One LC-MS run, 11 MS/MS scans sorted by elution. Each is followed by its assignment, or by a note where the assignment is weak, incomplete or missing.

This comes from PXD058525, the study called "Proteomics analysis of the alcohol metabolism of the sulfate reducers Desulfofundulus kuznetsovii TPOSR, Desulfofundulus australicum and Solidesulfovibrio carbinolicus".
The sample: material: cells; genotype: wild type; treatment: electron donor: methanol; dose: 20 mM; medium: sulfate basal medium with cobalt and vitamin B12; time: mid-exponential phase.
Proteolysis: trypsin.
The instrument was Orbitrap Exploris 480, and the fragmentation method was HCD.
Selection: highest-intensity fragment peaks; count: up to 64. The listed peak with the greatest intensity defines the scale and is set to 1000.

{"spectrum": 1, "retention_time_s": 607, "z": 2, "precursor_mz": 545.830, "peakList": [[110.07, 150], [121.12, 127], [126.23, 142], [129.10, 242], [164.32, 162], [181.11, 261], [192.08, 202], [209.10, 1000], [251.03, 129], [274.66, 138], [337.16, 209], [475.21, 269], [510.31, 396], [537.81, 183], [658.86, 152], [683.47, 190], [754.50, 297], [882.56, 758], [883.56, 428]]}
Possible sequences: {"AHQAGRLPLK": "90%"}
Explained intensity: 64%
Source protein: Heterodisulfide reductase subunit E (C3Y92_17690, A0A4P6HNY6)
Position in protein: 381-390
What each peak is: 683.47 [y6+], 754.50 [y7+], 882.56 [y8+], 510.31 [y9++], 209.10 [b2+], 337.16 [b3+], 129.10 [y1-H2O+], 181.11 [a2+], 110.07 [imm(H)]

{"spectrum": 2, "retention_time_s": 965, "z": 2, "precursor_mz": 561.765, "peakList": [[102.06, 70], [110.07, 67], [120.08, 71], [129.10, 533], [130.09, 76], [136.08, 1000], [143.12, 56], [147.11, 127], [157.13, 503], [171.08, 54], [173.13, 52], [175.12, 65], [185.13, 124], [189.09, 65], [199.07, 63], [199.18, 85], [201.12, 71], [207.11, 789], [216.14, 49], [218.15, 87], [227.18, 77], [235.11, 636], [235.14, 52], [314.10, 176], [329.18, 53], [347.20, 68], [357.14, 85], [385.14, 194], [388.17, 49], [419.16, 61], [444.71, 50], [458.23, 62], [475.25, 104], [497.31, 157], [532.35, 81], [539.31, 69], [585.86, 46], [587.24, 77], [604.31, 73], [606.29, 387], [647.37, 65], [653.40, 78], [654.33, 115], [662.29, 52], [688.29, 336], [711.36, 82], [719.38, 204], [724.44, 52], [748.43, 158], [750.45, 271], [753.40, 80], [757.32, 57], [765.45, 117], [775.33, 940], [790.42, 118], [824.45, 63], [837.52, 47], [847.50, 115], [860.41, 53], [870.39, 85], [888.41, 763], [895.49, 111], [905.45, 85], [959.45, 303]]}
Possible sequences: {"ESDALMQEAK as its M+1 isotope": "99%"}
Explained intensity: 39%
Source protein: RimK family alpha-L-glutamate ligase (C3Y92_10880, A0A4P6HR09)
Position in protein: 336-345
What each peak is: 147.11 [y1+], 218.15 [y2+], 347.20 [y3+], 475.25 [y4+], 606.29 [y5+], 719.38 [y6+], 790.42 [y7+], 905.45 [y8+], 775.33 [b7+], 129.10 [y1-H2O+], 130.09 [y1-NH3+], 201.12 [y2-NH3+], 329.18 [y3-H2O+], 458.23 [y4-NH3+], 888.41 [y8-NH3+], 199.07 [b2-H2O+], 314.10 [b3-H2O+], 385.14 [b4-H2O+], 757.32 [b7-H2O+], 102.06 [a1+], 189.09 [a2+]

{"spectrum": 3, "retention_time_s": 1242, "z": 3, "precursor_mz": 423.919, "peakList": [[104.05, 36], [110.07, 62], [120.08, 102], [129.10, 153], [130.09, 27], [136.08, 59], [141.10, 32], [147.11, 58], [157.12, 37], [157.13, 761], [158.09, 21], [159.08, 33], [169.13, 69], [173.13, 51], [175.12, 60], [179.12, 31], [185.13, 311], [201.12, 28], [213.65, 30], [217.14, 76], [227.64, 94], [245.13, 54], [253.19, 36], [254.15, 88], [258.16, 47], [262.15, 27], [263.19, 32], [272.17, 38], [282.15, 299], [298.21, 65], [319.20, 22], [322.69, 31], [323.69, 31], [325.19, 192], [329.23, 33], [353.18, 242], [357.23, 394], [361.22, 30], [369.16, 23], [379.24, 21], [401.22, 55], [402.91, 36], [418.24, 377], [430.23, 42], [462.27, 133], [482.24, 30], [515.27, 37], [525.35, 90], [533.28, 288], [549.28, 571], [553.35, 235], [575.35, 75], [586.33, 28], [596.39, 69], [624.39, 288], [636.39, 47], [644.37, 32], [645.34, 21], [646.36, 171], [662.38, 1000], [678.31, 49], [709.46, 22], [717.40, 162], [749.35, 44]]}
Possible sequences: {"TRVPVALMT[Dehydrated]TAK": "80%", "TRVPVALMTT[Dehydrated]AK": "5%"}
Source protein: Acyl-CoA dehydrogenase (C3Y92_01775, A0A4P6HGH3)
Position in protein: 284-295
What each peak is for the leading candidate: 147.11 [y1+], 319.20 [y3+], 533.28 [y5+], 646.36 [y6+], 323.69 [y6++], 717.40 [y7+], 258.16 [b2+], 357.23 [b3+], 179.12 [b3++], 227.64 [b4++], 553.35 [b5+], 624.39 [b6+], 129.10 [y1-H2O+], 130.09 [y1-NH3+], 201.12 [y2-NH3+], 515.27 [y5-H2O+], 329.23 [a3+], 525.35 [a5+], 596.39 [a6+], 418.24 [parent-NH3+++], 104.05 [imm(M)]

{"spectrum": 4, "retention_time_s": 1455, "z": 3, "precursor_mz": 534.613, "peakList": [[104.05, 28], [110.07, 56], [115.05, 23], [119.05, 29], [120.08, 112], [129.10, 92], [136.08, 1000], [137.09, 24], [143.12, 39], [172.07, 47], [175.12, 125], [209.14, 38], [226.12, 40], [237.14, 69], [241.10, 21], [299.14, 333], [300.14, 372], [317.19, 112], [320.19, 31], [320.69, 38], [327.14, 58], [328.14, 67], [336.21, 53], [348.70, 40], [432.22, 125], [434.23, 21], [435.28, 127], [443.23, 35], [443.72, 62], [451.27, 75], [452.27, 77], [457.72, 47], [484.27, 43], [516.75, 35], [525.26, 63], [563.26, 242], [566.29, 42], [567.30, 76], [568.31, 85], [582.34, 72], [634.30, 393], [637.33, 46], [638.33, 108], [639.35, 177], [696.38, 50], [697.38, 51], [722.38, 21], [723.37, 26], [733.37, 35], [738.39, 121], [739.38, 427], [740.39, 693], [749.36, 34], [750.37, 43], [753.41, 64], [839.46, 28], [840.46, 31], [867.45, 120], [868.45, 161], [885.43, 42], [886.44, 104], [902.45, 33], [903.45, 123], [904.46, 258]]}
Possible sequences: {"HVVVFGGGNVAMDAAR as its M+2 isotope": "99%"}
Explained intensity: 32%
Source protein: Glutamate synthase (NADPH), homotetrameric (gltA, A0A4P6HJ32)
Position in protein: 294-309
What each peak is: 175.12 [y1+], 317.19 [y3+], 432.22 [y4+], 563.26 [y5+], 634.30 [y6+], 733.37 [y7+], 237.14 [b2+], 336.21 [b3+], 435.28 [b4+], 582.34 [b5+], 320.19 [b6++], 696.38 [b7+], 348.70 [b7++], 753.41 [b8+], 867.45 [b9+], 434.23 [b9++], 723.37 [y15-NH3++], 209.14 [a2+], 839.46 [a9+], 172.07 [internal GGG], 104.05 [imm(M)], 110.07 [imm(H)], 120.08 [imm(F)], 320.69 [b6++ 13C], 697.38 [b7+ 13C], 840.46 [a9+ 13C], 868.45 [b9+ 13C]

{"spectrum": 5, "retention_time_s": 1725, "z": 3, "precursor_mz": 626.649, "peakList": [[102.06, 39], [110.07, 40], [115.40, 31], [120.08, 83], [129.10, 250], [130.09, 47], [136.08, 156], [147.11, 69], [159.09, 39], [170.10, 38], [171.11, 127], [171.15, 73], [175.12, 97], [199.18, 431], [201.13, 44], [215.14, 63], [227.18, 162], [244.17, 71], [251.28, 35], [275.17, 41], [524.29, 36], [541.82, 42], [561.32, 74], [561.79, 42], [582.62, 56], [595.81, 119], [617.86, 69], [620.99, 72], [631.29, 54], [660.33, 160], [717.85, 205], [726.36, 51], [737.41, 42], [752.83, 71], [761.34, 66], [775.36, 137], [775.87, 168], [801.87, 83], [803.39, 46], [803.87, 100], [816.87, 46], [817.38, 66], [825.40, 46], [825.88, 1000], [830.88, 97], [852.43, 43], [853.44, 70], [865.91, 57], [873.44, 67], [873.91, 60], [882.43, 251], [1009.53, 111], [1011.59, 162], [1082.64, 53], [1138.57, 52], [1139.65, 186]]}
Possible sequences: {"LLTDDEAAYAAPWRER as its M+1 isotope": "90%"}
Explained intensity: 52%
Source protein: Elongation factor G (fusA, A0A4P6HLY1)
Position in protein: 202-217
What each peak is: 175.12 [y1+], 595.81 [y10++], 660.33 [y11++], 717.85 [y12++], 775.36 [y13++], 825.88 [y14++], 882.43 [y15++], 227.18 [b2+], 873.91 [y15-NH3++], 199.18 [a2+], 215.14 [internal LT], 102.06 [imm(E)], 136.08 [imm(Y)], 159.09 [imm(W)], 775.87 [y13++ 13C]

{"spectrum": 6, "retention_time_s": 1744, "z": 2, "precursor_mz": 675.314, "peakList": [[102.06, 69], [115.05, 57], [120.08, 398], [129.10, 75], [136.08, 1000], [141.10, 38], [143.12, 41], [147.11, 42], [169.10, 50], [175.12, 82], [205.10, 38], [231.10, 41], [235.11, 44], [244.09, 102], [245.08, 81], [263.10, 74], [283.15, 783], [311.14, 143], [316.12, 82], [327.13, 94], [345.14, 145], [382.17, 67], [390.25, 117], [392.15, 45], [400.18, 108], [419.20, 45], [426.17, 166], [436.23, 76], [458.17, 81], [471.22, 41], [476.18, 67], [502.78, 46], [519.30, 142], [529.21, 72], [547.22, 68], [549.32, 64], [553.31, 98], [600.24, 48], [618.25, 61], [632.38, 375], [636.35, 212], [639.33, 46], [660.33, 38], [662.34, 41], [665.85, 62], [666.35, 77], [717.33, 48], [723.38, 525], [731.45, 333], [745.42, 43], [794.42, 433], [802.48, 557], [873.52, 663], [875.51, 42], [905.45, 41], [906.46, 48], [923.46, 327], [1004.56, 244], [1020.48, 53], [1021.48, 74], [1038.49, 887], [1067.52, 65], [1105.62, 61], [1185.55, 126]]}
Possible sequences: {"YFDEASSINFR as its M+1 isotope": "99%"}
Explained intensity: 57%
Source protein: Glycosyl transferase family 2 (C3Y92_01680, A0A4P6HLS6)
Position in protein: 205-215
What each peak is: 175.12 [y1+], 436.23 [y3+], 549.32 [y4+], 636.35 [y5+], 723.38 [y6+], 794.42 [y7+], 923.46 [y8+], 1038.49 [y9+], 1185.55 [y10+], 311.14 [b2+], 426.17 [b3+], 419.20 [y3-NH3+], 905.45 [y8-H2O+], 1020.48 [y9-H2O+], 283.15 [a2+], 235.11 [internal FD-CO], 245.08 [internal DE], 263.10 [internal FD], 316.12 [internal DEA], 392.15 [internal FDE], 102.06 [imm(E)], 120.08 [imm(F)], 136.08 [imm(Y)], 906.46 [y8-H2O+ 13C], 1021.48 [y9-H2O+ 13C]

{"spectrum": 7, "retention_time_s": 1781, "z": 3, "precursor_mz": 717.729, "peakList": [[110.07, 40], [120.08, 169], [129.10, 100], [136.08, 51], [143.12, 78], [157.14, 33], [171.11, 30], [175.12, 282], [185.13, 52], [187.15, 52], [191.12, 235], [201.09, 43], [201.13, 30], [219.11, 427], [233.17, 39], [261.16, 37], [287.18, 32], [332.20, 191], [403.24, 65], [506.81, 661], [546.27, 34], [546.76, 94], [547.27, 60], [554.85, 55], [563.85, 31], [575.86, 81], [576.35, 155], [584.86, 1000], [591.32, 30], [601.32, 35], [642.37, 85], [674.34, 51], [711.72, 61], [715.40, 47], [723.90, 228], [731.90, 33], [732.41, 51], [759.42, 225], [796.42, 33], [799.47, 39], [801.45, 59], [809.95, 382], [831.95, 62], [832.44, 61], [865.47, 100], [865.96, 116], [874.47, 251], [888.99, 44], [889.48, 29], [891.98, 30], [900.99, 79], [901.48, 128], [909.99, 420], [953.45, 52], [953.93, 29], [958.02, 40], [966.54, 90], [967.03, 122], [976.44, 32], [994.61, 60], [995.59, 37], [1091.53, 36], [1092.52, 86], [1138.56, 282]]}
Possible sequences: {"AFIAETAYDPVFGARPLRR as its M+1 isotope": "99%"}
Explained intensity: 65%
Source protein: Chaperone protein ClpB (clpB, A0A4P6HKD8)
Position in protein: 811-829
What each peak is: 175.12 [y1+], 584.86 [y10++], 642.37 [y11++], 723.90 [y12++], 759.42 [y13++], 809.95 [y14++], 874.47 [y15++], 909.99 [y16++], 966.54 [y17++], 219.11 [b2+], 332.20 [b3+], 403.24 [b4+], 576.35 [y10-NH3++], 865.47 [y15-H2O++], 865.96 [y15-NH3++], 900.99 [y16-H2O++], 958.02 [y17-NH3++], 191.12 [a2+], 711.72 [parent-NH3+++], 157.14 [internal IA-CO], 185.13 [internal IA], 201.09 [internal AE], 233.17 [internal FI-CO], 261.16 [internal FI], 120.08 [imm(F)], 136.08 [imm(Y)], 967.03 [y17++ 13C]

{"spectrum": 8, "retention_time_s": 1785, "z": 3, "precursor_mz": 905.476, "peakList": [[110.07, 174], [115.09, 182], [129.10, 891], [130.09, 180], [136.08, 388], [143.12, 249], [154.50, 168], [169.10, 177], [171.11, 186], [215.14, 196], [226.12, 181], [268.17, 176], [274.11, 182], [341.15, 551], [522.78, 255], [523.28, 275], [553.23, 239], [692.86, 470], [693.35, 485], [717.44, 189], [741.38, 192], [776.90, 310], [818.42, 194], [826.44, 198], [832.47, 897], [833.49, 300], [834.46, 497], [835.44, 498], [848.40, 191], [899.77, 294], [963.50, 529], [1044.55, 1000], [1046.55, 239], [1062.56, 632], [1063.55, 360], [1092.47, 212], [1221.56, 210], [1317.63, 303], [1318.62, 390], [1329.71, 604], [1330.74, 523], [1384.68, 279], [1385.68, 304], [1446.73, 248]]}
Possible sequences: {"KRGYLVDPDPQDPAVVEAFQNGAVK as its M+1 isotope": "90%"}
Explained intensity: 68%
Source protein: FMN-binding glutamate synthase family protein (C3Y92_08075, A0A4P6HPT4)
Position in protein: 245-269
What each peak is: 834.46 [y8+], 963.50 [y9+], 1062.56 [y10+], 1329.71 [y13+], 835.44 [y16++], 717.44 [b6+], 832.47 [b7+], 1044.55 [b9+], 522.78 [b9++], 1384.68 [b12+], 692.86 [b12++], 741.38 [b13++], 776.90 [b14++], 826.44 [b15++], 129.10 [y1-H2O+], 130.09 [y1-NH3+], 143.12 [internal AV-CO], 169.10 [internal PA], 171.11 [internal AV], 226.12 [internal PQ], 268.17 [internal PAV], 341.15 [internal DPQ], 553.23 [internal PDPQD], 136.08 [imm(Y)], 523.28 [b9++ 13C], 1385.68 [b12+ 13C]

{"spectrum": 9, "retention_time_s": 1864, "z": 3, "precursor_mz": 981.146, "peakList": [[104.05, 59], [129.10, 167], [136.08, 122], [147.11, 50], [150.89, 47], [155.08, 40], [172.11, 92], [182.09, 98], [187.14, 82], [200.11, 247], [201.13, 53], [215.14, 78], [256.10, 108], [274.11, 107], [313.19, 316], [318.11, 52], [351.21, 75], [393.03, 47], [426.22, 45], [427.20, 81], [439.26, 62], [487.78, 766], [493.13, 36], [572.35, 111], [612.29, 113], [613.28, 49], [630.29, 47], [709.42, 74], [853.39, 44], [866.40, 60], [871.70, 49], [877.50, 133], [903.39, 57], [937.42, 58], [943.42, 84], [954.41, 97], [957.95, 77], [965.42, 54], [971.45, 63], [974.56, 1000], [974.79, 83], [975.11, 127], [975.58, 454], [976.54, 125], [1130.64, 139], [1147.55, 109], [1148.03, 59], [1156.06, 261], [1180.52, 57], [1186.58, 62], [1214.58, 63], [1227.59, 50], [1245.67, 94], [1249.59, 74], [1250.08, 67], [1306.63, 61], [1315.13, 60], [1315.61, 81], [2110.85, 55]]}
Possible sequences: {"QAIMADPNWNGGNYYDGVPPAHGLAVGR as its M+1 isotope": "85%"}
Explained intensity: 62%
Source protein: Homoserine O-acetyltransferase (metXA, A0A4P6HN95)
Position in protein: 206-233
What each peak is: 572.35 [y6+], 709.42 [y7+], 877.50 [y9+], 439.26 [y9++], 974.56 [y10+], 487.78 [y10++], 1130.64 [y12+], 1245.67 [y13+], 1156.06 [y22++], 200.11 [b2+], 313.19 [b3+], 630.29 [b6+], 1147.55 [y22-NH3++], 182.09 [b2-H2O+], 426.22 [b4-H2O+], 427.20 [b4-NH3+], 612.29 [b6-H2O+], 613.28 [b6-NH3+], 1180.52 [b11-H2O+], 172.11 [a2+], 974.79 [parent-H2O+++], 975.11 [parent-NH3+++], 318.11 [internal MAD], 351.21 [internal GVPP], 104.05 [imm(M)], 136.08 [imm(Y)]

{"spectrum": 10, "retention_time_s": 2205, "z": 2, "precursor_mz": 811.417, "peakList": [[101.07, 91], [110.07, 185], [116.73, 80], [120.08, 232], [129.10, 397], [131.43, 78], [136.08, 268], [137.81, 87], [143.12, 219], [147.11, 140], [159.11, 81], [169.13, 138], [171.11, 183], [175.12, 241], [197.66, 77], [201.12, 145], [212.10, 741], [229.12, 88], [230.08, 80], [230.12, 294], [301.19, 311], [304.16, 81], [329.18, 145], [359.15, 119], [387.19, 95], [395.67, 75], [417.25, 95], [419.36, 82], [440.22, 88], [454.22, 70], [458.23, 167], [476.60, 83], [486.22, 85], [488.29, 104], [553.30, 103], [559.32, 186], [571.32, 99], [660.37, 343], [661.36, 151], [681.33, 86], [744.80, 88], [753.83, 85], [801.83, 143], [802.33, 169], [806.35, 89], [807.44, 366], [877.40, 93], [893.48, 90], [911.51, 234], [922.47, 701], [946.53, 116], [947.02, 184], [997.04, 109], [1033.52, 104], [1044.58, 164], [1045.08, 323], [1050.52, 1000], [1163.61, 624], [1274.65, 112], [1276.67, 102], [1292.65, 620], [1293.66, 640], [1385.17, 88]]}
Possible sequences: {"ASAVELQDFTAAIER as its M+1 isotope": "99%"}
Explained intensity: 66%
Source protein: ATP-dependent zinc metalloprotease FtsH (ftsH, A0A4P6HJ08)
Position in protein: 383-397
What each peak is: 175.12 [y1+], 304.16 [y2+], 417.25 [y3+], 488.29 [y4+], 559.32 [y5+], 660.37 [y6+], 807.44 [y7+], 922.47 [y8+], 1050.52 [y9+], 1163.61 [y10+], 1292.65 [y11+], 230.12 [b3+], 329.18 [b4+], 458.23 [b5+], 571.32 [b6+], 1033.52 [y9-NH3+], 1274.65 [y11-H2O+], 212.10 [b3-H2O+], 440.22 [b5-H2O+], 553.30 [b6-H2O+], 301.19 [a4+], 143.12 [internal AV-CO], 171.11 [internal AV], 201.12 [internal VE-CO], 229.12 [internal VE], 387.19 [internal SAVE], 486.22 [internal ELQD], 101.07 [imm(Q)], 120.08 [imm(F)], 1293.66 [y11+ 13C]

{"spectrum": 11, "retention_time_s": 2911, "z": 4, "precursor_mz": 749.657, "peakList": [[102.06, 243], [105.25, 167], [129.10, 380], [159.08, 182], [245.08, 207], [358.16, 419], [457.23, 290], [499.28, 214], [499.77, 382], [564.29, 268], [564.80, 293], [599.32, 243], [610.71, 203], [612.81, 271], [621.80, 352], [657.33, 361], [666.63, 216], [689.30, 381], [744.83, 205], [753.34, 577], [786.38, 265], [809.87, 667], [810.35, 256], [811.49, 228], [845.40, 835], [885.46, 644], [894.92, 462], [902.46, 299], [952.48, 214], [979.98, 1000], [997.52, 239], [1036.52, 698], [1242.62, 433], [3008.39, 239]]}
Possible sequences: {"VKNNLQIILGLVAIQAEEADSDAERER as its M+1 isotope": "85%"}
Explained intensity: 41%
Source protein: histidine kinase (C3Y92_15555, A0A4P6HMV2)
Position in protein: 168-194
What each peak is: 689.30 [y12++], 753.34 [y13++], 809.87 [y14++], 845.40 [y15++], 894.92 [y16++], 979.98 [y18++], 1036.52 [y19++], 744.83 [y13-NH3++], 102.06 [imm(E)]